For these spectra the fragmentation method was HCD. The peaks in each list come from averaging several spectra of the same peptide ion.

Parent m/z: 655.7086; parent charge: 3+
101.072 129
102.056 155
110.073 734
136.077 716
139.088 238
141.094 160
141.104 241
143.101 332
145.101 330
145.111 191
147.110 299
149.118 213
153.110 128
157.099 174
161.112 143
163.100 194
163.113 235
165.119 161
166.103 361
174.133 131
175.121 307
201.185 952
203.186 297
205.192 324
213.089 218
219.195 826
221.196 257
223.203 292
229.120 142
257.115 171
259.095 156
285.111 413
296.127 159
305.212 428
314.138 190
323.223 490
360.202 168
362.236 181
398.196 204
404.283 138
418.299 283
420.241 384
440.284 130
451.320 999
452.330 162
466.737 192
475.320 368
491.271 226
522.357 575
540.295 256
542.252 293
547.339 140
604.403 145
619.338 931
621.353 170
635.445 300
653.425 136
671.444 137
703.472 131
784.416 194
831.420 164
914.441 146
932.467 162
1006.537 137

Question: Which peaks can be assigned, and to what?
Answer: imm(Q) at 101.072, internal PDT-H2O at 296.127, cleaved tag at 305.212, internal PDT at 314.138, b1 at 420.241, y1 at 451.320, y1 isotope at 452.330, y2 at 522.357, internal PDTLD at 542.252, b3 at 619.338, y3 at 635.445, b5 at 831.420, b6 at 932.467

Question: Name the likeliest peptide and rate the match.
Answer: (itraq8)-N(deam)AQPDTLDAVLAK(itraq8)
Assignment confidence: 99%
Runners-up: none close

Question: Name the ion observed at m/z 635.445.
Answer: The signal at m/z 635.445 is annotated y3: the last 3 residues (LAK), charge 1+.

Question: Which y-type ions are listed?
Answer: y1, y2 and y3.

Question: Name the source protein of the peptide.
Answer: UDP-N-acetylglucosamine 1-carboxyvinyltransferase (murA, P0A749), residues 253 to 265.